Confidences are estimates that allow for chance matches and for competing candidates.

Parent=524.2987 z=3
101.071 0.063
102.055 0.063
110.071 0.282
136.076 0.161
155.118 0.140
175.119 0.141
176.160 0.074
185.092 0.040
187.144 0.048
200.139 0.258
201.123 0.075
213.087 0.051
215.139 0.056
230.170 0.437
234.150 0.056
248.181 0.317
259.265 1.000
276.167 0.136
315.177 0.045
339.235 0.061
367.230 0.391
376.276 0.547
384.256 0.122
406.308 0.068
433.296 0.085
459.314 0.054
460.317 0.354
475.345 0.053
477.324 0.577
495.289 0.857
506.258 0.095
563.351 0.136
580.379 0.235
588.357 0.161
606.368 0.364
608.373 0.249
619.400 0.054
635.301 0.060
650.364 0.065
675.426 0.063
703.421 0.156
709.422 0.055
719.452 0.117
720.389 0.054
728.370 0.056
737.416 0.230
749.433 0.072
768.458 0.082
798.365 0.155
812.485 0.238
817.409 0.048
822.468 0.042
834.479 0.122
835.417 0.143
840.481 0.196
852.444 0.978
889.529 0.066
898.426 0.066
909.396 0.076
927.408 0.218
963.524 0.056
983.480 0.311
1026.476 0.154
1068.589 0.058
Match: (tmt)-HQLEDLETK(tmt), probability 99%
Mods: a TMT 6/10/11-plex tag on the N-terminus and a TMT 6/10/11-plex tag on K9; Chemical formula: C63[13C]8H117N15[15N]2O22; Precursor error: -1.6 ppm; Share of listed intensity explained: 51%; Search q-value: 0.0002; Precursor neutral mass: 1569.874 Da; Residues the ladder does not order: none
Peak labels: 376.276 y1 | 477.324 y2 | 606.368 y3 | 719.452 y4 | 834.479 y5 | 963.524 y6 | 367.230 b1 | 495.289 b2 | 608.373 b3 | 737.416 b4 | 852.444 b5 | 459.314 y2-H2O | 588.357 y3-H2O | 720.389 b4-NH3 | 835.417 b5-NH3 | 339.235 a1 | 580.379 a3 | 709.422 a4 | 101.071 imm. Q | 102.055 imm. E | 110.071 imm. H | 230.170 whole tag

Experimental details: This one is from Bacillus subtilis PY79. The peptides come from proteins digested with trypsin. Spectrometer: Orbitrap Fusion.